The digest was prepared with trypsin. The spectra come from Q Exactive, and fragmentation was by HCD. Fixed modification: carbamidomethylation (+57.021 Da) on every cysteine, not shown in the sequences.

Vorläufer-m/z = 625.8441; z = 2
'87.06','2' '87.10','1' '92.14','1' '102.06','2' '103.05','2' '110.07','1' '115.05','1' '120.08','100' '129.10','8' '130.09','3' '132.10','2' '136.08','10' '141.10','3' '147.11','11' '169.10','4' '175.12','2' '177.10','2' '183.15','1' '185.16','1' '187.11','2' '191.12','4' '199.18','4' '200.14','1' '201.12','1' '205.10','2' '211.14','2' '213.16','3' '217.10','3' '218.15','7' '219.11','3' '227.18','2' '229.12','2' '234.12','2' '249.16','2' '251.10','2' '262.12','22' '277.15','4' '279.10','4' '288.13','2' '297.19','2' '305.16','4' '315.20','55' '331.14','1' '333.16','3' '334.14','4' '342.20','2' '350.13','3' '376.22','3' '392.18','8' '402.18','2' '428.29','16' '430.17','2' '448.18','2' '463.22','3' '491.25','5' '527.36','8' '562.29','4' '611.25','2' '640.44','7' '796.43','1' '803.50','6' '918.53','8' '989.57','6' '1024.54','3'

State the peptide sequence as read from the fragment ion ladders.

The 2+ precursor ion, m/z 625.8441, has neutral mass 1249.674 Da.

The y ions, taken from the C-terminus, build up from water plus a proton (19.018):
y1 147.11: +128.09 = K
y2 218.15: +71.04 = A
y3 315.20: +97.05 = P
y4 428.29: +113.09 = L/I
y5 527.36: +99.07 = V
y6 640.44: +113.08 = L/I
y7 803.50: +163.06 = Y
y8 918.53: +115.03 = D
y9 989.57: +71.04 = A
Spacing between the final y ion and MH+: 261.11 = possibly F + N

b series, read from the N-terminus, starting from a proton (1.007):
b? 115.05: +114.04 = tentatively N, or G + G
b? 262.12: +147.07 = F
b? 333.16: +71.04 = A
b? 448.18: +115.02 = D
b? 611.25: +163.07 = Y

What the steps support is (114.04 Da)FADYLVLPAK; they leave the rest open. I and L are not distinguished.

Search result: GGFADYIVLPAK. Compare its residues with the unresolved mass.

Gap 114.04 -> GG (114.043)
Peptide mass: 1249.671 Da (calculated).

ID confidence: 0.99
Annotation: y1 147.11; y2 218.15; y3 315.20; y4 428.29; y5 527.36; y6 640.44; y7 803.50; y8 918.53; y9 989.57; b2 115.05; b3 262.12; b4 333.16; b5 448.18; b6 611.25; y1-H2O 129.10; y1-NH3 130.09; y2-H2O 200.14; y2-NH3 201.12; y3-H2O 297.19; b5-H2O 430.17; a2 87.06; a3 234.12; a4 305.16; internal-PA-CO 141.10; internal-PA 169.10; internal-GF-CO 177.10; internal-LP-CO 183.15; internal-IV-CO 185.16; internal-FA-CO 191.12; internal-GF 205.10; internal-LP 211.14; internal-IV 213.16; internal-FA 219.11; internal-YI-CO 249.16; internal-DY-CO 251.10; internal-YI 277.15; internal-DY 279.10; internal-FAD 334.14; internal-ADY 350.13; internal-YIV 376.22; internal-DYI 392.18; internal-ADYI 463.22; internal-DYIV 491.25; imm. F 120.08; imm. Y 136.08